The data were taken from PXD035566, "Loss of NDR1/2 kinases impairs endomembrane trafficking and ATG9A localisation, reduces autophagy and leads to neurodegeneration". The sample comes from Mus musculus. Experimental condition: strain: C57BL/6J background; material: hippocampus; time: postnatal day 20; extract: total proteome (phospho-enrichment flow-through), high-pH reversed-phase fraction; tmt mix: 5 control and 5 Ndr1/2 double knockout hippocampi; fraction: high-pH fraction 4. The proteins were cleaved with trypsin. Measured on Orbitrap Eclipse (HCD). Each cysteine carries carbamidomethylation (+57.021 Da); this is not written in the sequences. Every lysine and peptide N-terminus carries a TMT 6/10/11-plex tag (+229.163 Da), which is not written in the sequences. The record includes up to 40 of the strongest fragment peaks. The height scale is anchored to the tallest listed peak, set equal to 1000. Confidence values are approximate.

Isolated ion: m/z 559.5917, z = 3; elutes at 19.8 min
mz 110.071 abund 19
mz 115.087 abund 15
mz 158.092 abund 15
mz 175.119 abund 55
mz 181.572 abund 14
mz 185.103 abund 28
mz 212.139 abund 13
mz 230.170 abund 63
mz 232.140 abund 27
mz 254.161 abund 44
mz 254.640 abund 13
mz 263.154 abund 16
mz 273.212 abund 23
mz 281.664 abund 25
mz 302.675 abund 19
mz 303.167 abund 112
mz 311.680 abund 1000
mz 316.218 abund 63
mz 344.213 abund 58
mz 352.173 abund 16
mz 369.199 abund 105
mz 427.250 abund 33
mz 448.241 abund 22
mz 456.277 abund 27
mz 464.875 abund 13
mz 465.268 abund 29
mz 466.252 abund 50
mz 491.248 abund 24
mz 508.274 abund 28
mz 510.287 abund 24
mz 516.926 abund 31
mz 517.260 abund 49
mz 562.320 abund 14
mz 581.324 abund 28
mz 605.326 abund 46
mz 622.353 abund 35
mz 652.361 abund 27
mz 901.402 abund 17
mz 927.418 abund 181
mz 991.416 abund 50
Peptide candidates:
1. NM[Oxidation]M[Oxidation]AACDPRHGR | near certain
Chemical formula: C62[13C]4H110N23[15N]O21S3
Monoisotopic mass: 1675.7544 Da
Intensity explained: 76%
Matched peaks: 110.07: imm. H; 158.09: y1-NH3; 175.12: y1; 185.10: y3++; 230.17: intact tag; 232.14: y2; 254.16: internal-PR; 254.64: y4-NH3++; 263.15: y4++; 303.17: y5-NH3++; 311.68: y5++; 316.22: a1; 344.21: b1; 352.17: y3-NH3; 369.20: y3; 427.25: b2-CH4SO; 448.24: internal-PRHG; 491.25: b2; 508.27: y4-NH3; 605.33: y5-NH3; 622.35: y5; 991.42: b7-CH4SO